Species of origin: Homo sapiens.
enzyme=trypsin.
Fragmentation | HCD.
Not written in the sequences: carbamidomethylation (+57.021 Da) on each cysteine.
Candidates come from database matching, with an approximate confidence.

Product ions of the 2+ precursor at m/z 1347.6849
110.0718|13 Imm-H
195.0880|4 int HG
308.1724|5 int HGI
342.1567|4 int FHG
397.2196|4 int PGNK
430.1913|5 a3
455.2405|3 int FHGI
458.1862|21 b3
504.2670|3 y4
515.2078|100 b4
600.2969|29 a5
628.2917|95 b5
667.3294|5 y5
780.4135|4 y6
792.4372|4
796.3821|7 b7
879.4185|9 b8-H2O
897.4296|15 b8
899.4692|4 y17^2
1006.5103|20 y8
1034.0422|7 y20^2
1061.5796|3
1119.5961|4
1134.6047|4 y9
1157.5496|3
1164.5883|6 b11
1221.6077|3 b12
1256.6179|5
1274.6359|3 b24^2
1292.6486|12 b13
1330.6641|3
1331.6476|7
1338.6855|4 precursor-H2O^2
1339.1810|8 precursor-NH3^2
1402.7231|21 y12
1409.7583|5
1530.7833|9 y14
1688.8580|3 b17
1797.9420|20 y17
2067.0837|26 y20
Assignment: (ac)-MFHGIPATPGIGAPGNKPELYEEVK (0.99)
Molecular formula: C123H188N30O36S | Matched intensity: 93% | Protein's organism: Homo sapiens | Precursor neutral mass: 2693.355 Da | Residues whose order the peaks leave open: M1-H3, P6-A7, P9-I11, P14-N16, P18-E19, E22-V24